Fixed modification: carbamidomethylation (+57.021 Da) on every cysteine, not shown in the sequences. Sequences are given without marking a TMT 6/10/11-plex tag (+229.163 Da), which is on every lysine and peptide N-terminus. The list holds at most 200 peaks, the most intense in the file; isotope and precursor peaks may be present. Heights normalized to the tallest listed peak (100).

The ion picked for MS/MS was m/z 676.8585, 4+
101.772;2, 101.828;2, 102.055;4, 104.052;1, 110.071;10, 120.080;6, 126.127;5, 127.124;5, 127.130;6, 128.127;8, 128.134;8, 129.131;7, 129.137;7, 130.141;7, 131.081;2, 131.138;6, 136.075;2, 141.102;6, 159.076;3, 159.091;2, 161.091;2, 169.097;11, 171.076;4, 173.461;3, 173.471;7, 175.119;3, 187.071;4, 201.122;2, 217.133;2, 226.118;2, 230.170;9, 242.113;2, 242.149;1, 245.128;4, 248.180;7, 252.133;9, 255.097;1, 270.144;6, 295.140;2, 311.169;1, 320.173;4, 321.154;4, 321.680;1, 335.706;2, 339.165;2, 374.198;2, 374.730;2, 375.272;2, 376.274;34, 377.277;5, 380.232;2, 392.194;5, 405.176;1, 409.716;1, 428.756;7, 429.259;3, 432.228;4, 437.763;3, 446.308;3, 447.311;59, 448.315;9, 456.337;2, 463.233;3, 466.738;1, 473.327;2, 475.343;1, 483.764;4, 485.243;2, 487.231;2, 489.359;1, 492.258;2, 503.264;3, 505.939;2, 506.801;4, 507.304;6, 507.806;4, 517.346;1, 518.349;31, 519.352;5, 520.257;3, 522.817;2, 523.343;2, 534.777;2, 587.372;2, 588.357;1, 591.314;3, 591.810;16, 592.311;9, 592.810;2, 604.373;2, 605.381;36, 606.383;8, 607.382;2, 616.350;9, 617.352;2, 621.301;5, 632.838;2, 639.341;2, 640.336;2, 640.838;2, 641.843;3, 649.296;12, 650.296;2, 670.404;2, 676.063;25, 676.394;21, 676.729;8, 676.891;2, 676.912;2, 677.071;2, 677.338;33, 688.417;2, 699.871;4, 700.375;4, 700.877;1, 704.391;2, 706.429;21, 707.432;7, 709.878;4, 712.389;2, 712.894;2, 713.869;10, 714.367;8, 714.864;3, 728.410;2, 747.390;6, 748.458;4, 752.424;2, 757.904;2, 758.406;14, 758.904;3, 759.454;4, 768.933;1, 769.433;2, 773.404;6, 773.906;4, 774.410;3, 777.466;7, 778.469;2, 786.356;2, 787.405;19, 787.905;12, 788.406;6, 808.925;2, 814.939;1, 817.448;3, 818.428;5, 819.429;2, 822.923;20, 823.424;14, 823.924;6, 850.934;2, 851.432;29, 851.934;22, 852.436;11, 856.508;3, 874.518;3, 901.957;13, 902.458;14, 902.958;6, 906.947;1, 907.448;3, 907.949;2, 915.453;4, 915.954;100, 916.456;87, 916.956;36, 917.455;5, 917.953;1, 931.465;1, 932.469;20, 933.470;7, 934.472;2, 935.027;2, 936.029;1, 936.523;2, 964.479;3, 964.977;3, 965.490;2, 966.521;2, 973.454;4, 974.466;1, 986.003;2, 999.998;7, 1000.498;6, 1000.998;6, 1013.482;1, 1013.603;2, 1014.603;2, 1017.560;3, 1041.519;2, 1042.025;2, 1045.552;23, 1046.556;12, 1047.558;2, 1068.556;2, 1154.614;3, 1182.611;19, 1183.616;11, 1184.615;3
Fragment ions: 376.274 y1 +K, 447.311 y2 +A, 518.349 y3 +A, 605.381 y4 +S, 706.429 y5 +T, 777.466 y6 +A, 874.518 y7 +P, 437.763 y7^2, 758.406 y20^3, 432.228 b2 +SD, 503.264 b3 +A, 616.350 b4 +I, 747.390 b5 +M, 818.428 b6 +A, 932.469 b7 +N, 1045.552 b8 +I, 1182.611 b9 +H, 591.810 b9^2, 640.336 b10^2 +P, 713.869 b11^2 +F, 787.405 b12^2 +F, 822.923 b13^2 +A, 851.432 b14^2 +G, 915.954 b15^2 +E, 964.479 b16^2 +P, 999.998 b17^2 +A, 587.372 y4-H2O, 588.357 y4-NH3, 688.417 y5-H2O, 759.454 y6-H2O, 380.232 y6-H2O^2, 856.508 y7-H2O, 428.756 y7-H2O^2, 906.947 b15-H2O^2, 907.448 b15-NH3^2, 1041.519 b18-H2O^2, 1017.560 a8, 1154.614 a9, 131.081 internal SA-CO, 141.102 internal PA-CO, 159.076 internal SA, 169.097 internal PA, 187.071 internal DA, 217.133 internal PF-CO, 245.128 internal PF, 252.133 internal PAT-H2O, 270.144 internal PAT, 392.194 internal PFF, 405.176 internal FAGE, 463.233 internal PFFA, 520.257 internal PFFAG, 649.296 internal PFFAGE, 102.055 immonium E, 104.052 immonium M, 110.071 immonium H, 120.080 immonium F, 230.170 whole tag, 126.127 reporter ion, 127.124 reporter ion, 127.130 reporter ion, 128.127 reporter ion, 128.134 reporter ion, 129.131 reporter ion, 129.137 reporter ion, 130.141 reporter ion, 131.138 reporter ion, 377.277 y1 isotope, 429.259 y7-H2O^2 isotope, 448.315 y2 isotope, 519.352 y3 isotope, 592.311 b9^2 isotope, 592.810 b9^2 2nd isotope, 606.383 y4 isotope, 607.382 y4 2nd isotope, 617.352 b4 isotope, 640.838 b10^2 isotope, 650.296 internal PFFAGE isotope, 707.432 y5 isotope, 714.367 b11^2 isotope, 714.864 b11^2 2nd isotope, 778.469 y6 isotope, 787.905 b12^2 isotope, 788.406 b12^2 2nd isotope, 819.429 b6 isotope, 823.424 b13^2 isotope, 823.924 b13^2 2nd isotope, 851.934 b14^2 isotope, 852.436 b14^2 2nd isotope, 907.949 b15-NH3^2 isotope, 916.456 b15^2 isotope, 916.956 b15^2 2nd isotope, 917.455 b15^2 3rd isotope, 933.470 b7 isotope, 934.472 b7 2nd isotope, 964.977 b16^2 isotope, 1000.498 b17^2 isotope, 1000.998 b17^2 2nd isotope, 1042.025 b18-H2O^2 isotope, 1046.556 b8 isotope, 1047.558 b8 2nd isotope, 1183.616 b9 isotope, 1184.615 b9 2nd isotope
Candidates, best first:
1. SDAIMANIHPFFAGEPATSAAK (prob. 99%)
Calculated monoisotopic mass: 2703.4096 Da; Explained intensity: 75%; Bonds covered: 20 of 21; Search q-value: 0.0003; Species: Chaetomium thermophilum; Measured neutral mass: 2703.405 Da; Residues whose order the peaks leave open: S1-D2

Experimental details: The sample comes from Thermochaetoides thermophila. Conditions of this sample: strain: CGMCC 3.17990; material: mycelium; medium: CCM medium; time: 3 days growth; temperature: 30, 50 and 55 °C mixed in one TMT set; fraction: 13. The digest was prepared with trypsin. The measurements used Q Exactive Plus as the mass spectrometer and HCD for fragmentation.